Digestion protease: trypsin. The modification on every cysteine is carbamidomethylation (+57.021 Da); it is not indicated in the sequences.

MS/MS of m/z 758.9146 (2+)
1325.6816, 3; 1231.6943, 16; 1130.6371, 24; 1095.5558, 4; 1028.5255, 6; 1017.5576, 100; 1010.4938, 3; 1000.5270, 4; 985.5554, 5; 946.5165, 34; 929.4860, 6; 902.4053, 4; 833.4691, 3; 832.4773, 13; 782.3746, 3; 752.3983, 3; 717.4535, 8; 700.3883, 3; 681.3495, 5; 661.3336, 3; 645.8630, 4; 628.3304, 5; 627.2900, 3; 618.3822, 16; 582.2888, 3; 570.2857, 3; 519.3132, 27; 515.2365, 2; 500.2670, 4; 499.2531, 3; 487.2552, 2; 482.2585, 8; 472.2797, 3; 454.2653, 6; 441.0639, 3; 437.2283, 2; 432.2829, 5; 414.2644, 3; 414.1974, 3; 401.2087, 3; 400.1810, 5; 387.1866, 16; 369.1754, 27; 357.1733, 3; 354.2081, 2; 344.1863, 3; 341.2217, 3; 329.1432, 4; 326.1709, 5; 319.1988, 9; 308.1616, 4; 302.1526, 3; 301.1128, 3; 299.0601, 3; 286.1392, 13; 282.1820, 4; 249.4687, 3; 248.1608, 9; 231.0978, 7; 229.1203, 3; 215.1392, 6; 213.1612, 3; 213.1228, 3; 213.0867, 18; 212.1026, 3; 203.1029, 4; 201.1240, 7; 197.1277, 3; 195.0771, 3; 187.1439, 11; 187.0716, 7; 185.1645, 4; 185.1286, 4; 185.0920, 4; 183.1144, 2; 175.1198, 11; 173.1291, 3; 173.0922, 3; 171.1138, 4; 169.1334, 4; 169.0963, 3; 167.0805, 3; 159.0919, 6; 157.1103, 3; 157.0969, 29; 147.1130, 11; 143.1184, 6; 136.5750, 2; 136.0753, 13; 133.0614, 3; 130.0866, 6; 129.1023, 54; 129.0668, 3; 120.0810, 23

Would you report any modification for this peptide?
No, there is none to report.

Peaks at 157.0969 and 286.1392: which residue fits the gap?
The distance between the peaks is 129.0423, which fits the residue mass of glutamate (E), 129.0426.

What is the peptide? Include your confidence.
GVETIANDVVSLATK (confidence 99%)

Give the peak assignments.
- y10, 1017.5576
- a2, 129.1023
- y9, 946.5165
- b2, 157.0969
- y5, 519.3132
- b4-H2O, 369.1754
- y11, 1130.6371
- internal ET-H2O, 213.0867
- y6, 618.3822
- b4, 387.1866
- y12, 1231.6943
- b3, 286.1392
- y8, 832.4773
- internal TI-CO, 187.1439
- y1, 147.1130
- y3, 319.1988
- y2, 248.1608
- b5-H2O, 482.2585
- y7, 717.4535
- internal SL, 201.1240
- internal ET, 231.0978
- internal TI, 215.1392
- y9-NH3, 929.4860
- y1-NH3, 130.0866
- y4, 432.2829
- internal ANDV, 400.1810
- internal ET-CO, 203.1029
- y10-NH3, 1000.5270
- b5, 500.2670
- internal IA, 185.1286
- internal NDV, 329.1432
- a5, 472.2797
- b8-H2O, 782.3746
- internal SL-CO, 173.1291
- internal AND, 301.1128
- internal VE, 229.1203
- internal TI-H2O, 197.1277
- internal AT, 173.0922
- internal IAND, 414.1974
- internal SL-H2O, 183.1144

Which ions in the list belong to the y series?
y1, y2, y3, y4, y5, y6, y7, y8, y9, y10, y11 and y12.

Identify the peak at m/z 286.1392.
Identity of m/z 286.1392: b3 - the first 3 residues (GVE), charge 1+.